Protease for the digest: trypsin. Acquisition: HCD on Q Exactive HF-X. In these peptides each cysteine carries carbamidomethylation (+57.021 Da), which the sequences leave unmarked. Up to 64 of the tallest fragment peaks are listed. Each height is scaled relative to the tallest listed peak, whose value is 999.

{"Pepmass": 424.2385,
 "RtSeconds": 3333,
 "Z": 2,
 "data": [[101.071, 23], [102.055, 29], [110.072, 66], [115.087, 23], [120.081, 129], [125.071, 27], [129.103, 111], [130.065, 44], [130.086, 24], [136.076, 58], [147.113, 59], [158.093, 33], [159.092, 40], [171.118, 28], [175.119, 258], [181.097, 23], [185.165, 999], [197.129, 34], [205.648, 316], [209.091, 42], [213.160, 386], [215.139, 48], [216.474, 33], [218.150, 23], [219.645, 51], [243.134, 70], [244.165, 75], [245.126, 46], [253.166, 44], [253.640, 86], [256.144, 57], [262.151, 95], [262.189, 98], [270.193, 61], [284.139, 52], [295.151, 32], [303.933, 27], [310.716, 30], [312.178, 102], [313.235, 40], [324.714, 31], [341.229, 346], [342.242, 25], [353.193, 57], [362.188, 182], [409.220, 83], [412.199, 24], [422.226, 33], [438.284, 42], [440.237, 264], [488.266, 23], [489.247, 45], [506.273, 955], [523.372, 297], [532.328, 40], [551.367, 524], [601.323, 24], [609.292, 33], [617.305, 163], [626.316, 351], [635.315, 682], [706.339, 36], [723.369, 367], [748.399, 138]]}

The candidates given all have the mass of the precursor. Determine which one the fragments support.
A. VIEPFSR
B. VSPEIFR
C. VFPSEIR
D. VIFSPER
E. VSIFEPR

Which one? A, VIEPFSR.

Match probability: 99%
Assignments:
m/z 102.055: E immonium
m/z 120.081: F immonium
m/z 158.093: y1-NH3+
m/z 175.119: y1+
m/z 185.165: a2+
m/z 213.160: b2+
m/z 215.139: int(IE-CO)
m/z 243.134: int(IE)
m/z 245.126: y2-NH3+
m/z 253.640: y4++
m/z 262.151: y2+
m/z 409.220: y3+
m/z 488.266: y4-H2O+
m/z 489.247: y4-NH3+
m/z 506.273: y4+
m/z 617.305: y5-H2O+
m/z 635.315: y5+
m/z 748.399: y6+